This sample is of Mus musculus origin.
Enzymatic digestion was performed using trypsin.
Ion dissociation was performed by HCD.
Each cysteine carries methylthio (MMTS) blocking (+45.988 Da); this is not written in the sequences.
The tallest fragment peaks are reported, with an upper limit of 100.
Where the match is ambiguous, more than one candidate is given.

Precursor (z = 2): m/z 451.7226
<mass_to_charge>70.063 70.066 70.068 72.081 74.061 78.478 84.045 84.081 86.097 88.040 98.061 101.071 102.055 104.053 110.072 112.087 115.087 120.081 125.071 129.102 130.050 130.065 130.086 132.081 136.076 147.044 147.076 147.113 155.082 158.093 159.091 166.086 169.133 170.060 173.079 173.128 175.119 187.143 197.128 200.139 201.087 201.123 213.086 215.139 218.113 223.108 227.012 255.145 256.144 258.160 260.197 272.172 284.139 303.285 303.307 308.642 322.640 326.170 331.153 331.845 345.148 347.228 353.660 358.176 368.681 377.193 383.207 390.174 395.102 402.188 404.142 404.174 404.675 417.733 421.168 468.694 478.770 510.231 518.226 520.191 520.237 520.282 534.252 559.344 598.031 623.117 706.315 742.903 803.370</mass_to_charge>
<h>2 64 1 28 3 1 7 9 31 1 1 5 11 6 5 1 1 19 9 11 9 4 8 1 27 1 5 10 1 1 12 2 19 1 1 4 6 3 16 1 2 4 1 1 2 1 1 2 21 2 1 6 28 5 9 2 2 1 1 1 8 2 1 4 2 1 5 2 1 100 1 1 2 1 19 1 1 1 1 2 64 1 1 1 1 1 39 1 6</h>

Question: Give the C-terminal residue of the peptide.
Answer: R, arginine.

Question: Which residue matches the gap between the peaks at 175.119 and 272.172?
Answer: Delta = 97.053; match: proline (P) (residue mass 97.053).

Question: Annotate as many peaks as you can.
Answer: 175.119 = y1 +R; 272.172 = y2 +P; 421.168 = y3 +C; 520.237 = y4 +V; 706.315 = y5 +W; 353.660 = y5^2; 803.370 = y6 +P; 402.188 = y6^2; 197.128 = b2 +VP; 383.207 = b3 +W; 158.093 = y1-NH3; 255.145 = y2-NH3; 404.142 = y3-NH3; 345.148 = y5-NH3^2; 169.133 = a2; 256.144 = int PW-CO; 284.139 = int PW; 70.066 = imm P; 72.081 = imm V; 112.087 = imm R-NH3; 159.091 = imm W

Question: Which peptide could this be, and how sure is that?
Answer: VPWVCPR
Certainty: secure, 99%

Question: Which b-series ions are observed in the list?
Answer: b2 and b3.